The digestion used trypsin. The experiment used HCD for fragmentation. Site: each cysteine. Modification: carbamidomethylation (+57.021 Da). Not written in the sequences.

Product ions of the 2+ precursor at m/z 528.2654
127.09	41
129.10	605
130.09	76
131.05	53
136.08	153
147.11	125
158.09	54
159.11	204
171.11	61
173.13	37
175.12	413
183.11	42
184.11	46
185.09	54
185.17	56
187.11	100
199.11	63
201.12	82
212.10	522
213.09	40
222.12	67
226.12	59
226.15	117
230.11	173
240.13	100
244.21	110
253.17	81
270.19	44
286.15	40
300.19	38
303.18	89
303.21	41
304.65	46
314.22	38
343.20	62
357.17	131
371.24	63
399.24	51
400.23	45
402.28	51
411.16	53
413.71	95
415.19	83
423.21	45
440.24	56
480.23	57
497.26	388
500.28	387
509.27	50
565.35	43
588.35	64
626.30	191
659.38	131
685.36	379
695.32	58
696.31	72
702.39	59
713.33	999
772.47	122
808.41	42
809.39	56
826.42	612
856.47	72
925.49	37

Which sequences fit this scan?
* [Carbamyl]-SVLSEGHQR, probability 0.99

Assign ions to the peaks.
y6 = 713.33, y7 = 826.42, b2-H2O = 212.10, y1 = 175.12, y4 = 497.26, y5 = 626.30, b2 = 230.11, y6 2+ = 357.17, y7 2+ = 413.71, y2 = 303.18, int(LS) = 201.12, y6-NH3 = 696.31, b3 = 343.20, y6-H2O = 695.32, y4-NH3 = 480.23, y7-NH3 = 809.39, y3 = 440.24, y1-NH3 = 158.09, int(SEGH) = 411.16, b1 = 131.05, y5-H2O 2+ = 304.65, y3-NH3 = 423.21, int(LS-H2O) = 183.11, y2-NH3 = 286.15, int(VLS) = 300.19, int(LS-CO) = 173.13, y8 = 925.49